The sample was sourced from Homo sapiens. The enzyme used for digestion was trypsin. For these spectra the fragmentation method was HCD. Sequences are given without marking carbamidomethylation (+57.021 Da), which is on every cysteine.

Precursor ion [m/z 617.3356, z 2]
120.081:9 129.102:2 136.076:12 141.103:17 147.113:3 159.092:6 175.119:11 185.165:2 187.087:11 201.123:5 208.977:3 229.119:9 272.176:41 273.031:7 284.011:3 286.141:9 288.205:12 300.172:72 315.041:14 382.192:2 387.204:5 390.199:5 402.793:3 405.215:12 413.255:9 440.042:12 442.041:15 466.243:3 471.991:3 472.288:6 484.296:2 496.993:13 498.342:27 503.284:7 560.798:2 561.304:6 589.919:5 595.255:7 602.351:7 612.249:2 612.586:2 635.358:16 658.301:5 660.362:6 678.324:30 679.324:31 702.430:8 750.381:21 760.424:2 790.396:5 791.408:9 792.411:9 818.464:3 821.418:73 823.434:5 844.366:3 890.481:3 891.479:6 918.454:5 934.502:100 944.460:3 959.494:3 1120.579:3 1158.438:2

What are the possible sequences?
LWIAN(deam)YSLPR (99%)

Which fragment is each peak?
imm(Y) (136.08); imm(W) (159.09); y1 (175.12); int(SL) (201.12); y2 (272.18); b2 (300.17); b3 (413.26); y4 (472.29); b4 (484.30); y9^2+ (560.80); y5 (635.36); y6 (750.38); y7 (821.42); y8 (934.50); y9 (1120.58)

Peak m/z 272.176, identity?
Peak at m/z 272.176, assigned y2: the last 2 residues (PR), charge 1+.

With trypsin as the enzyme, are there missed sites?
Missed sites: 0.

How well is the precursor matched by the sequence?
Compared with the calculated m/z (617.3350), the error amounts to +1.0 ppm.